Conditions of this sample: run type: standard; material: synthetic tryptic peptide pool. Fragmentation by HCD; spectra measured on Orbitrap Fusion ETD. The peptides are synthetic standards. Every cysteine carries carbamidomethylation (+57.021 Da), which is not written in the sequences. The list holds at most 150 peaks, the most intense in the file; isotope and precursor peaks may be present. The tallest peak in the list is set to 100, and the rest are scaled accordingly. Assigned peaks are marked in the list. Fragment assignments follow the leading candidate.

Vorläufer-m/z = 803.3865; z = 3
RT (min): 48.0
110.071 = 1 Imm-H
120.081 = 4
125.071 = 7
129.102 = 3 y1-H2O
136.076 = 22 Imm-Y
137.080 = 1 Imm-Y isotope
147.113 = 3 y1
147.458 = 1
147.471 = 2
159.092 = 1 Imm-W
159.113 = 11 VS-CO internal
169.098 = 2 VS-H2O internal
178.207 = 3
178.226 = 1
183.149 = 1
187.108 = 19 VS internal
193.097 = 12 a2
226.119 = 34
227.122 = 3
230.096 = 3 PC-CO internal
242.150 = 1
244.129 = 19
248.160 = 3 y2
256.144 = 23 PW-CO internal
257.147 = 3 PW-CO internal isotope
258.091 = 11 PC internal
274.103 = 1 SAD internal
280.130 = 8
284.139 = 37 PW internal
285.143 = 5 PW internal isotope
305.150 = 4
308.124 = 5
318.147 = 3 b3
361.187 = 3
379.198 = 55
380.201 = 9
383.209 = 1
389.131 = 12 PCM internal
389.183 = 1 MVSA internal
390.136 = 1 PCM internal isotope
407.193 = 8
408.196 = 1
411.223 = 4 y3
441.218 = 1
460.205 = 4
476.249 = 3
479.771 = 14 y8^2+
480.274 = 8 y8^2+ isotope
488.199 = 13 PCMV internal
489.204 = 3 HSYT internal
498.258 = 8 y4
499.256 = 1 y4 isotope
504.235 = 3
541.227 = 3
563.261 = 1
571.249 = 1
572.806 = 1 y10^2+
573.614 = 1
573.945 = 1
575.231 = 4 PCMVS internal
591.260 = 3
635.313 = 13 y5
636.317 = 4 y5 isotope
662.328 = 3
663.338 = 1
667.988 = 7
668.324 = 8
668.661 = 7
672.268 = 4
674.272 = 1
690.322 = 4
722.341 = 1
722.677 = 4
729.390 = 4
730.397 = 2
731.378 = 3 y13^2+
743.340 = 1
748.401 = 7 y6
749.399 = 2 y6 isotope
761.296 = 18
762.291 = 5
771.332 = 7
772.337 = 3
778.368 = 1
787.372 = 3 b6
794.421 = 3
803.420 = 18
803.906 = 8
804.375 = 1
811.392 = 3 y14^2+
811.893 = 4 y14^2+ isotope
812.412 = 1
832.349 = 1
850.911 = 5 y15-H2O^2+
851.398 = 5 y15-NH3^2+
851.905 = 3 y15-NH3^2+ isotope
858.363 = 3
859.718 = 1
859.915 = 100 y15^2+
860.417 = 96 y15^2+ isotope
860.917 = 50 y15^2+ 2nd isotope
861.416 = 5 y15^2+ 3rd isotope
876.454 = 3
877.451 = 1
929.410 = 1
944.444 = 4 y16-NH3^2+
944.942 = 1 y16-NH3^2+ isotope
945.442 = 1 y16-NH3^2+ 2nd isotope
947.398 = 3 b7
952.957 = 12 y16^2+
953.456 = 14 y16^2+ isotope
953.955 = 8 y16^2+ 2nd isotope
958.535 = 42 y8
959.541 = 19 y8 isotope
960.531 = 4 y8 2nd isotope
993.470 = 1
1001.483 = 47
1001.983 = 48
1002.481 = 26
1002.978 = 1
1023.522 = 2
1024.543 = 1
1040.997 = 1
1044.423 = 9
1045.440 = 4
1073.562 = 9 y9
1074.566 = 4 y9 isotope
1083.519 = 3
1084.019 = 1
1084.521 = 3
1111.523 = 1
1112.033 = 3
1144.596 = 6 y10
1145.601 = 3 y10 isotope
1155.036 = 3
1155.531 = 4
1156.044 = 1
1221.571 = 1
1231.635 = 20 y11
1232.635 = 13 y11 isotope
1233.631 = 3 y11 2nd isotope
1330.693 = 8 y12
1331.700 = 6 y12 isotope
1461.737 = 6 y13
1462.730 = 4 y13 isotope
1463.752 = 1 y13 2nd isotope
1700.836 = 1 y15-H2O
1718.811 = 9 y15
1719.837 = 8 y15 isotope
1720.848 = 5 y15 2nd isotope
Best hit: GYPWWPCMVSADPLLHSYTK (0.90)
Molecular formula: C113H158N26O29S2
Monoisotopic mass: 2407.1129 Da
Cleavages seen: 16 of 19
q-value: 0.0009
Precursor neutral mass: 2407.138 Da